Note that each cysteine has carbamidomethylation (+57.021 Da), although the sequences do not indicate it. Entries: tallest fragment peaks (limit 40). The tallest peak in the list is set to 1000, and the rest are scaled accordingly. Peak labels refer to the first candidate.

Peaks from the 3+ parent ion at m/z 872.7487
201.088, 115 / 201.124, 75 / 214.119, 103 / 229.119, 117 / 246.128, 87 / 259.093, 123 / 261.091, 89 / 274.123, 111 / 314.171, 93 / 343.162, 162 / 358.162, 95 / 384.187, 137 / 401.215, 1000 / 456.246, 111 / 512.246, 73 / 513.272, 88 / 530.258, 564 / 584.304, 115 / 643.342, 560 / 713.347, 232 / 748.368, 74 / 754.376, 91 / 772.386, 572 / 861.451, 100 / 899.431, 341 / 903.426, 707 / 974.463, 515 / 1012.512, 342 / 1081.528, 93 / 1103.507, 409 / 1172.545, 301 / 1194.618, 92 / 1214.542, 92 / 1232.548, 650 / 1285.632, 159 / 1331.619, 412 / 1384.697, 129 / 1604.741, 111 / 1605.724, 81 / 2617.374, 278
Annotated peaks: y3 (401.215); y4 (530.258); y5 (643.342); y6 (772.386); y7 (903.426); y8 (974.463); y9 (1103.507); y10 (1232.548); y11 (1331.619); y13 (1604.741); b3 (214.119); b4 (343.162); b5 (456.246); b6 (513.272); b7 (584.304); b8 (713.347); b9 (899.431); b10 (1012.512); b11 (1172.545); b12 (1285.632); b13 (1384.697); y3-NH3 (384.187); y4-H2O (512.246); y6-H2O (754.376); y10-H2O (1214.542); int AE (201.088); int VE-CO (201.124); int VE (229.119); int IC-CO (246.128); int EE (259.093); int ME (261.091); int IC (274.123); int AEL (314.171); int VEE (358.162)
Candidate sequences:
1. AAAELGAEWICIVEEAMELEPER [very high]
Elemental formula: C113H178N28O39S2; Theoretical neutral mass: 2615.2247 Da; Precursor error: -0.2 ppm; Matched intensity: 93%; Bonds covered: 18 of 22; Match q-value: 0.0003; Protein's organism: Streptomyces rimosus; Measured neutral mass: 2615.224 Da; Residues the ladder does not order: P21-R23

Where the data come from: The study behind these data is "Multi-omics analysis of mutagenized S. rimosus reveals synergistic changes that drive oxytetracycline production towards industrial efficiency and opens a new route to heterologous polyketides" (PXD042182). This sample is of Streptomyces rimosus subsp. rimosus origin. The proteins had been digested by trypsin. Run on Q Exactive HF. Peaks come from MaxQuant's processed lists, in which most multiply charged fragments are given as 1+.